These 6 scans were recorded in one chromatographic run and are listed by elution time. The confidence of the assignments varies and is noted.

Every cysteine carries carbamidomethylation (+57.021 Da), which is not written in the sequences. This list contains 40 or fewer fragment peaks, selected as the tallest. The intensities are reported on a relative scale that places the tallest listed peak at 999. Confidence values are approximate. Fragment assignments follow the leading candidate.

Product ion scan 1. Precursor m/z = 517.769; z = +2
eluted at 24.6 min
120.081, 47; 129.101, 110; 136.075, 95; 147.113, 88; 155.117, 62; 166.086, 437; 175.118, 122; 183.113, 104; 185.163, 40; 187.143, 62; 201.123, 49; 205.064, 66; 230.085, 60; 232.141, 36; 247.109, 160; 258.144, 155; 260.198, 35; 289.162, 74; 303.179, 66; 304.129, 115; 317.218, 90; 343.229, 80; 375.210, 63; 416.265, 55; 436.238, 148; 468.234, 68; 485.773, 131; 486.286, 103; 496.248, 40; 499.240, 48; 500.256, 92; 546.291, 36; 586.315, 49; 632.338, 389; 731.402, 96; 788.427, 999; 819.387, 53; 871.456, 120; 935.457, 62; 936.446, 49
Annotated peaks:
ion	m/z
y(1) +R	175.12
y(2) +G	232.14
y(3) +A	303.18
y(4) +L	416.27
y(6) +DT	632.34
y(7) +V	731.40
y(8) +G	788.43
y(9) +M[+15.9949]	935.46
y(9) 2+	468.23
b(2) +VM[+15.9949]	247.11
b(3) +G	304.13
y(9)-CH4SO 2+	436.24
b(2)-CH4SO	183.11
internal-M[+15.9949]G	205.06
Hits:
1. VM[+15.9949]GVDTLAGR | firm, 99%
Molecular formula: C42H75N13O15S; Backbone bonds with an ion: 8 of 9

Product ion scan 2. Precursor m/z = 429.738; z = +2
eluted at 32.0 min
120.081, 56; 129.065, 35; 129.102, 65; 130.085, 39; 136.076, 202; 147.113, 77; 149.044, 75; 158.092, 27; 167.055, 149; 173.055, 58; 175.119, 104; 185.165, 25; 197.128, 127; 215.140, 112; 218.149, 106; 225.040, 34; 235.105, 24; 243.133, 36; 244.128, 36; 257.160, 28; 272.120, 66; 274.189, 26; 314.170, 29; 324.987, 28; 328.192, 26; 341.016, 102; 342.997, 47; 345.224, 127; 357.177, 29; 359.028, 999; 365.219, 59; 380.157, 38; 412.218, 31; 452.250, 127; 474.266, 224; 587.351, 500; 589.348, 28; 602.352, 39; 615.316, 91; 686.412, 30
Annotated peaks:
ion	m/z
y(1) +R	175.12
y(2) +V	274.19
y(3) +A	345.22
y(4) +E	474.27
y(5) +L	587.35
y(6) +V	686.41
b(2) +DG	173.06
y(1)-NH3	158.09
y(2)-NH3	257.16
a(3)	244.13
internal-LEA	314.17
Hits:
1. DGVLEAVR | firm, 99%
Molecular formula: C36H63N11O13; Backbone bonds with an ion: 6 of 7

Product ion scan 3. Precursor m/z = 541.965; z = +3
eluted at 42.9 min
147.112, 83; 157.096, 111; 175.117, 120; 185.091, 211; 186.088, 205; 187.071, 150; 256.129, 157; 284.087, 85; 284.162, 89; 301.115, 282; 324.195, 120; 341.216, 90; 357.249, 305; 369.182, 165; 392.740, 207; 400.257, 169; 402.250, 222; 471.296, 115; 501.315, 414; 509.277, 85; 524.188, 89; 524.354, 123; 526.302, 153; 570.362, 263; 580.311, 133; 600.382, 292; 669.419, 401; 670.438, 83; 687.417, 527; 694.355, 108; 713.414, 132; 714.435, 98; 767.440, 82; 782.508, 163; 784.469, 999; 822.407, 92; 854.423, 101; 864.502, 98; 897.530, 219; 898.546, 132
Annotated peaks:
ion	m/z
y(1) +R	175.12
y(3) +LN	402.25
y(4) +V	501.32
y(5) +V	600.38
y(6) +S	687.42
y(7) +P	784.47
y(7) 2+	392.74
b(3) +QIV	341.22
b(5) +AN	526.30
y(7)-NH3	767.44
b(3)-NH3	324.20
b(5)-NH3	509.28
b(6)-NH3	580.31
b(8)-NH3	694.36
b(9)-H2O	822.41
internal-PS-CO	157.10
internal-PS	185.09
internal-AN	186.09
internal-GE	187.07
internal-PSV	284.16
Hits:
1. QIVANAGGEPSVVLNR | firm, 99%
Molecular formula: C69H118N22O23; Backbone bonds with an ion: 8 of 15

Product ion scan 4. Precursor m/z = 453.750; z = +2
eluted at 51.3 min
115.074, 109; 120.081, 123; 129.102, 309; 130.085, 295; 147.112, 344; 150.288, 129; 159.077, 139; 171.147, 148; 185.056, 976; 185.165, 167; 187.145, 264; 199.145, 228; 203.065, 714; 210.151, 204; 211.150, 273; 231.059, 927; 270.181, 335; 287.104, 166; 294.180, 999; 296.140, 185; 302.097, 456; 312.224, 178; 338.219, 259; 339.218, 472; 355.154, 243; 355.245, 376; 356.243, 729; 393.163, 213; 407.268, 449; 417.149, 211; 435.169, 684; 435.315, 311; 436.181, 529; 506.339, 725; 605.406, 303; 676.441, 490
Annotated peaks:
ion	m/z
y(1) +K	147.11
y(2) +F	294.18
y(3) +L	407.27
y(4) +V	506.34
y(5) +V	605.41
b(3) +EDG	302.10
y(1)-H2O	129.10
y(1)-NH3	130.09
immonium F	120.08
Hits:
1. EDGVVLFK | fair, 80%

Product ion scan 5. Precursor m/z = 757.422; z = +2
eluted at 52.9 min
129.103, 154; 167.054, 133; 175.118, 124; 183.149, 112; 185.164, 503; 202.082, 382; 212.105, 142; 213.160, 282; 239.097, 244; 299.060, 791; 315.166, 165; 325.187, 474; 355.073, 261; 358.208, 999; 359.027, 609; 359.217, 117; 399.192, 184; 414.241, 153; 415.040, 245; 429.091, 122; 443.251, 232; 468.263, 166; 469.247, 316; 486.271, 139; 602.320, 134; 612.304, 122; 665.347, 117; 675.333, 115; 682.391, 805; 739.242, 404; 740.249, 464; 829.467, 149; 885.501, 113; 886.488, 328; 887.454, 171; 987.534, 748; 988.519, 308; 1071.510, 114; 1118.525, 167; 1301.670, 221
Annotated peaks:
ion	m/z
y(3) +PNK	358.21
y(4) +Q	486.27
y(6) +PV	682.39
y(7) +F	829.47
y(8) +G	886.49
y(9) +T	987.53
y(12) +SNI	1301.67
b(2) +LV	213.16
b(4) +SN	414.24
y(1)-H2O	129.10
y(4)-H2O	468.26
y(4)-NH3	469.25
a(2)	185.16
internal-SN	202.08
internal-PN	212.11
internal-PVQ	325.19
Hits:
1. LVSNITGFPVQPNK | firm, 99%
Molecular formula: C69H112N18O20; Backbone bonds with an ion: 8 of 13

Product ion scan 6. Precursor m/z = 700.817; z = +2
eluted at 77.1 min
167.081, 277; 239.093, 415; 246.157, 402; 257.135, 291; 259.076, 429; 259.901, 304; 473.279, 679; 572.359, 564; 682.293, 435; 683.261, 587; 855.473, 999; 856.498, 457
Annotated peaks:
ion	m/z
y(2) +AR	246.16
y(4) +NL	473.28
y(5) +V	572.36
y(7) +PW	855.47
b(2) +[-17.0265]-QM[+15.9949]	259.08
Hits:
1. [-17.0265]-QM[+15.9949]GDDPWVNLAR | good, 90%
Molecular formula: C60H89N17O20S; Backbone bonds with an ion: 5 of 11

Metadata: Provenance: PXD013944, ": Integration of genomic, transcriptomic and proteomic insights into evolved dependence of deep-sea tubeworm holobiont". The sample: organism: Paraescarpia echinospica with endosymbiont; material: trophosome; setting: deep-sea cold seep. The digesting enzyme was trypsin. The experiment used LTQ Orbitrap as its mass spectrometer.